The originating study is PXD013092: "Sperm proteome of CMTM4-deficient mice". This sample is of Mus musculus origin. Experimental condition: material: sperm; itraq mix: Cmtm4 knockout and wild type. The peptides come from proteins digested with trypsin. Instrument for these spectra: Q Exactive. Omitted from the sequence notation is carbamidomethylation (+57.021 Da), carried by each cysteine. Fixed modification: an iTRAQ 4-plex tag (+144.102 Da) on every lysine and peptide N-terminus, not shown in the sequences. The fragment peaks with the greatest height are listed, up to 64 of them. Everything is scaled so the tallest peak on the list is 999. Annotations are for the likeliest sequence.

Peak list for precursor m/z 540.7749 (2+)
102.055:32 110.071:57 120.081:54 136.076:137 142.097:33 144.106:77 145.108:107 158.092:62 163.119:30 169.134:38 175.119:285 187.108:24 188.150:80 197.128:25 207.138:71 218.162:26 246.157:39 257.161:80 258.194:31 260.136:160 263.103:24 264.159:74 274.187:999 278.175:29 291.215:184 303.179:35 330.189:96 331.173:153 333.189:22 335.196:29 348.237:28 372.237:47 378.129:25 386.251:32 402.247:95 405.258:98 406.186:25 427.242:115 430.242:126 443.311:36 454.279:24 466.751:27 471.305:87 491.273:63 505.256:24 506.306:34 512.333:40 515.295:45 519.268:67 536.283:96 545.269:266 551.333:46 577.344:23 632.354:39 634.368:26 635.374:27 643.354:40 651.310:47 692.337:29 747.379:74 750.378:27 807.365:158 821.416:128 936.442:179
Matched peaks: 175.119 (y(1)), 274.187 (y(2)), 536.283 (y(4)), 651.310 (y(5)), 750.378 (y(6)), 821.416 (y(7)), 260.136 (b(1)), 331.173 (b(2)), 430.242 (b(3)), 545.269 (b(4)), 692.337 (b(5)), 807.365 (b(6)), 158.092 (y(1)-NH3), 257.161 (y(2)-NH3), 303.179 (a(2)), 402.247 (a(3)), 263.103 (int DF), 378.129 (int DFD), 120.081 (imm(F)), 145.108 (tag ion)
Best candidate: DAVDFDVR
Posterior probability: 99%
Calculated mass: 1079.5369 Da
Precursor error: -1.5 ppm
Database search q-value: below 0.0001
Precursor neutral mass: 1079.535 Da